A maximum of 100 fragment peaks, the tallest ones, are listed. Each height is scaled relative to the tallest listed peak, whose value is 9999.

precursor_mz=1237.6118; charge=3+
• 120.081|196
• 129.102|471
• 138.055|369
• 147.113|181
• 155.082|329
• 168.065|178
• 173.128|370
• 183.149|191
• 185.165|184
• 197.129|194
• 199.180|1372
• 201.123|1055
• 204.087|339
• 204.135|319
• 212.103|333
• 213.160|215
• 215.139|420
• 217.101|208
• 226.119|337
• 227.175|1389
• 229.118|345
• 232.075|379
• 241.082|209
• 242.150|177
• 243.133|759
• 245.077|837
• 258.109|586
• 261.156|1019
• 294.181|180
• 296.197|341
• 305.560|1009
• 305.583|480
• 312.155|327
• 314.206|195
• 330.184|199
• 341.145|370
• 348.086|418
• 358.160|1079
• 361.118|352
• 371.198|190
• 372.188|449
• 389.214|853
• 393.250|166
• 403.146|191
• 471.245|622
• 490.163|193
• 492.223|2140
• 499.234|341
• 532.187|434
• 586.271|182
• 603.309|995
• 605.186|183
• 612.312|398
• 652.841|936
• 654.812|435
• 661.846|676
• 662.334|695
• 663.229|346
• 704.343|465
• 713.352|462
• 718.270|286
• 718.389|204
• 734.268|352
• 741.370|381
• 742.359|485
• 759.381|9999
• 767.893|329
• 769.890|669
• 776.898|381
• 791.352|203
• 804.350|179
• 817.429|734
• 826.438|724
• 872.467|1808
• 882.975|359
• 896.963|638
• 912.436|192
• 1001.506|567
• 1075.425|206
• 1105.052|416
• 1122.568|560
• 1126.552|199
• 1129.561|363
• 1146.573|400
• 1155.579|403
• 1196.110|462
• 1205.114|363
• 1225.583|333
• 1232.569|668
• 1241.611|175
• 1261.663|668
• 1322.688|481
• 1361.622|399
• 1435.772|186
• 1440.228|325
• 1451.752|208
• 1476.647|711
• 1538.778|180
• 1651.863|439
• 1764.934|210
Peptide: ILCPGGEGFRPNPITVILEDIDECQELPGLCQGGK
Estimated probability: 99%
Calculated mass: 3709.8154 Da | Precursor mass error: -0.5 ppm | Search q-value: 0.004 | Taxon: Mus musculus | Order not fixed by the main ion series: P4-N12, P13-I14, L18-I21, G29-L30
Ion assignments: 120.081 [imm(F)], 129.102 [y1-H2O], 147.113 [y1], 155.082 [PG internal], 173.128 [TV-CO internal], 185.165 [VI-CO internal], 197.129 [IT-H2O internal], 199.180 [a2], 201.123 [TV internal], 204.135 [y2], 212.103 [PN internal], 213.160 [VI internal], 215.139 [IT internal], 217.101 [LC internal], 227.175 [b2], 229.118 [DI internal], 232.075 [CQ internal], 243.133 [LE internal], 245.077 [ED internal], 258.109 [QE internal], 261.156 [y3], 296.197 [ITV-H2O internal], 314.206 [ITV internal], 330.184 [b3], 341.145 [PGGE internal], 348.086 [DEC internal], 358.160 [LED internal], 361.118 [ECQ internal], 372.188 [y4-NH3], 389.214 [y4], 471.245 [ILED internal], 490.163 [ECQE internal], 492.223 [y5], 499.234 [PGLCQ internal], 662.334 [y7], 742.359 [y8-NH3], 759.381 [y8], 767.893 [b15-H2O²⁺], 776.898 [b15²⁺], 817.429 [b16-H2O²⁺], 826.438 [b16²⁺], 872.467 [y9], 882.975 [b17²⁺], 1001.506 [y10], 1129.561 [y11], 1232.569 [y12], 1241.611 [b12], 1361.622 [y13], 1451.752 [b14], 1476.647 [y14], 1651.863 [b16], 1764.934 [b17]

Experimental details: Sample source (organism): Mus musculus. Sample conditions: treatment: pulsed SILAC heavy lysine diet. Proteins were digested with trypsin. Fragmentation mode: HCD.